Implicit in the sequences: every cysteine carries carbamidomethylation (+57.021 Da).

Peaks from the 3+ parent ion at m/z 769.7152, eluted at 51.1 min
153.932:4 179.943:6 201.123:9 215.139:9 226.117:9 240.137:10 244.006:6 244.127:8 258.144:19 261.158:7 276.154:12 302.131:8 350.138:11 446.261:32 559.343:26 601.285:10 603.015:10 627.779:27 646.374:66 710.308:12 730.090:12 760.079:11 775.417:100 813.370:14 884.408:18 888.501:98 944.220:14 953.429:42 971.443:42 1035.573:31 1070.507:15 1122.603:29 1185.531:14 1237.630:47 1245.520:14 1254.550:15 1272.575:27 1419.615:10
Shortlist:
#1 KDPQQTDASVDSFLESLGLEK, 0.99
Error: -1.7 ppm | Intensity explained: 85% | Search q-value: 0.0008 | Protein: SAM domain-containing protein (AN1_LOCUS25114, A0A654G969) | Species: Arabidopsis thaliana | Precursor neutral mass: 2306.124 Da
Fragment ions: 276.154 y2, 446.261 y4, 559.343 y5, 646.374 y6, 775.417 y7, 888.501 y8, 1035.573 y9, 1122.603 y10, 1237.630 y11, 244.127 b2, 813.370 b7, 884.408 b8, 971.443 b9, 1070.507 b10, 1185.531 b11, 1272.575 b12, 1419.615 b13, 258.144 y2-H2O, 226.117 b2-H2O, 953.429 b9-H2O, 1254.550 b12-H2O, 627.779 b12-H2O^2, 201.123 SL internal, 261.158 FL internal, 302.131 SVD internal

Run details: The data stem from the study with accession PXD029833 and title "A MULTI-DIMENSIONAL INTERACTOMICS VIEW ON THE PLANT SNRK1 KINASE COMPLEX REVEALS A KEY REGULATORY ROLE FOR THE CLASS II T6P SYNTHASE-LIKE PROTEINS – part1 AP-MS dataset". Derived from Arabidopsis thaliana. The digesting enzyme was trypsin.